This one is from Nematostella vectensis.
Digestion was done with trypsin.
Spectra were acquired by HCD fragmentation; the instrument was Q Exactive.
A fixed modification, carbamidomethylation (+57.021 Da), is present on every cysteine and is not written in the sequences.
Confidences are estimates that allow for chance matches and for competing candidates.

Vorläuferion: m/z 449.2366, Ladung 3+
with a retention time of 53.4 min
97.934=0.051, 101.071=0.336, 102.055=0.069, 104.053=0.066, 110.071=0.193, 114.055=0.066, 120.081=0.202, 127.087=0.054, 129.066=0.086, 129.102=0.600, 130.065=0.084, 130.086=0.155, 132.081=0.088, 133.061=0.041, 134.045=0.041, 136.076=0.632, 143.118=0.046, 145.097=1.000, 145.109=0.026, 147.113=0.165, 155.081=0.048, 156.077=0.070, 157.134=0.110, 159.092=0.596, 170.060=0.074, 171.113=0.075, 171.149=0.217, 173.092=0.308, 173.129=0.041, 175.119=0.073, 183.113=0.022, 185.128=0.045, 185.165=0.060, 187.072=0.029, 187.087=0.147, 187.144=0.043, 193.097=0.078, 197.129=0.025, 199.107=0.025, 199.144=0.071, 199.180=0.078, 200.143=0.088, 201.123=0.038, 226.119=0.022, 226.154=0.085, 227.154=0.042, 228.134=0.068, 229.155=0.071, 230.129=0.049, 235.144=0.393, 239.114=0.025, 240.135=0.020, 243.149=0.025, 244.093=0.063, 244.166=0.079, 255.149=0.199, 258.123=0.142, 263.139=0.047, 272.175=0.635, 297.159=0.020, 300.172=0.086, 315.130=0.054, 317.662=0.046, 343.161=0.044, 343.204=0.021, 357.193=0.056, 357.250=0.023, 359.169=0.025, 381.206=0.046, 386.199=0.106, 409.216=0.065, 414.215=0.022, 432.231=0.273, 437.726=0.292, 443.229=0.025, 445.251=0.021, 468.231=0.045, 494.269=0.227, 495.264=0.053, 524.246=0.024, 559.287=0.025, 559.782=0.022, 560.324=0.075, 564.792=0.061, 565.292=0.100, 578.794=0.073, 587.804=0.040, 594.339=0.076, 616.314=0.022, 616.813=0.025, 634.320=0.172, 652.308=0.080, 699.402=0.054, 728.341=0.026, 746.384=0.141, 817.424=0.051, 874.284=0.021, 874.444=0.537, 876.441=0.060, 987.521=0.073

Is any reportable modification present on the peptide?
No modification to report.

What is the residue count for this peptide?
Peptide length = 13 residues.

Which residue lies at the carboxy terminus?
That is lysine (K).

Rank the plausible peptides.
TAWIGAGEKPGMK
Certainty: firm, 99%

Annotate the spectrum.
| m/z | ion |
|---|---|
| 147.113 | y_1 |
| 432.231 | y_4 |
| 560.324 | y_5 |
| 746.384 | y_7 |
| 817.424 | y_8 |
| 409.216 | y_8^2 |
| 874.444 | y_9 |
| 437.726 | y_9^2 |
| 987.521 | y_10 |
| 494.269 | y_10^2 |
| 173.092 | b_2 |
| 359.169 | b_3 |
| 129.102 | y_1-H2O |
| 130.086 | y_1-NH3 |
| 414.215 | y_4-H2O |
| 578.794 | y_11-NH3^2 |
| 155.081 | b_2-H2O |
| 145.097 | a_2 |
| 443.229 | prec-H2O^3 |
| 315.130 | int GAGE |
| 357.193 | int WIG |
| 102.055 | Imm-E |
| 104.053 | Imm-M |
| 159.092 | Imm-W |

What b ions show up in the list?
b2 and b3.

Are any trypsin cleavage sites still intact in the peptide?
No, none.

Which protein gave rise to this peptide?
Gelsolin-like domain-containing protein (NEMVEDRAFT_v1g243391, A7S7K4), residues 37 to 49.

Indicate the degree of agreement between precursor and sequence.
Using the theoretical m/z of 449.2359, one obtains an error of +1.5 ppm.